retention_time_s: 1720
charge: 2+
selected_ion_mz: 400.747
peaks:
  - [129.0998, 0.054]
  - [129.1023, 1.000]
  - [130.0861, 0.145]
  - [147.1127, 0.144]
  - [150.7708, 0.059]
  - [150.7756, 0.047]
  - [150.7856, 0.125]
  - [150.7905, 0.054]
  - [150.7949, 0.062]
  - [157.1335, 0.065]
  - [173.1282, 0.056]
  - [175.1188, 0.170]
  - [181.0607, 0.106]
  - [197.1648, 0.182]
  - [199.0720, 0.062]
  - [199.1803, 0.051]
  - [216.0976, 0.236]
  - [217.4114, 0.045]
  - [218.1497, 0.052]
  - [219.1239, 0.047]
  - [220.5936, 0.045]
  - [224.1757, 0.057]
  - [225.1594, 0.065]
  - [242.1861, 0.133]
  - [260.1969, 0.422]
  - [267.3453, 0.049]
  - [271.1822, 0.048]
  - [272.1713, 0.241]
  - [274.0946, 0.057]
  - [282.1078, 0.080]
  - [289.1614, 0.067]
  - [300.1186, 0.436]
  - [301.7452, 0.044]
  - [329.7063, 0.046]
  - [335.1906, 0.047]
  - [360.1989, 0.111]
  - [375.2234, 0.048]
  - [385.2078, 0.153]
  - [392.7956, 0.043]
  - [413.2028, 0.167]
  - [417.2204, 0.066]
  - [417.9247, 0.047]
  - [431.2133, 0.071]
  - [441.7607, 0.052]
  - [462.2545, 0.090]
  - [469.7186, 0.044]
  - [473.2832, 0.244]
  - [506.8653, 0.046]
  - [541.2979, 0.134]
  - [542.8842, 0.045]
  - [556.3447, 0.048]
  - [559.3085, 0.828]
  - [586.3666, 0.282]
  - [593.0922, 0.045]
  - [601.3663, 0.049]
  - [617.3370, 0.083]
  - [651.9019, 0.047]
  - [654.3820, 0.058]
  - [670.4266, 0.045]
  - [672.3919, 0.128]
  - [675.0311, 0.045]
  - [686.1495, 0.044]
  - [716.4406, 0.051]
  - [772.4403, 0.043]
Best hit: KLPSDLK
Confidence in the match: 99%
Chemical formula: C36H65N9O11; Theoretical neutral mass: 799.4804 Da; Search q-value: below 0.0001; Source protein: Probable N-acetyl-gamma-glutamyl-phosphate reductase, chloroplastic (CHLRE_03g146187v5, A8J2X6); Species: Chlamydomonas reinhardtii; Order taken from the database: none
Fragment assignments: 147.1127 = y1, 260.1969 = y2, 375.2234 = y3, 462.2545 = y4, 559.3085 = y5, 672.3919 = y6, 242.1861 = b2, 541.2979 = b5, 654.3820 = b6, 129.1023 = y1-H2O, 130.0861 = y1-NH3, 224.1757 = b2-H2O, 225.1594 = b2-NH3, 282.1078 = int PSD-H2O, 300.1186 = int PSD, 413.2028 = int LPSD
Probably co-isolated: SQILAGGR, charge 2, m/z 401.23; its peaks: 175.1188 = y1, 216.0976 = b2, 289.1614 = y3, 360.1989 = y4, 473.2832 = y5, 586.3666 = y6

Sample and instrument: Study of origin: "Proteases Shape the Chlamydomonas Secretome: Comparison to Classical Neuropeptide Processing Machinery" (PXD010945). Species of origin: Chlamydomonas reinhardtii. Sample conditions: material: soluble secretome of mating gametes; extract: SDS-PAGE gel slice, tryptic digest. Digestion was done with trypsin. Acquisition was done on Orbitrap Fusion.